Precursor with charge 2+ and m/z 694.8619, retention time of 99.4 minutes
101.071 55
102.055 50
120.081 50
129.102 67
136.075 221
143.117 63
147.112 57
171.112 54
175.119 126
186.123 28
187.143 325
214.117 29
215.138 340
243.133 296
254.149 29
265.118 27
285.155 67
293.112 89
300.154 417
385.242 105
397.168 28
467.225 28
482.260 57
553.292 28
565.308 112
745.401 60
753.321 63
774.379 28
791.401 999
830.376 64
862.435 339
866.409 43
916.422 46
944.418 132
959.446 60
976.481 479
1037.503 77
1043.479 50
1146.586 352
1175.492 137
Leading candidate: LEGLNAPENYIR
Estimated confidence: confident
Mods: none
Monoisotopic mass: 1387.7096 Da
Matched intensity: 70%
Taxon: Saccharomyces cerevisiae
Peaks accounted for: 102.055 imm E, 136.075 imm Y, 143.117 internal-GL-CO, 171.112 internal-GL, 175.119 y1, 215.138 a2, 243.133 b2, 285.155 internal-GLN, 300.154 b3, 565.308 y4, 774.379 y6-NH3, 791.401 y6, 862.435 y7, 959.446 y8-NH3, 976.481 y8, 1146.586 y10

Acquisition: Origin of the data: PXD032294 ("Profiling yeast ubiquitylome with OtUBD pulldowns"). Sample species: Saccharomyces cerevisiae. Experimental condition: material: whole cell lysate, affinity pulldown eluate; medium: YPD; time: mid-exponential phase. Proteins were subjected to digestion with trypsin. The measurements were made on Q Exactive.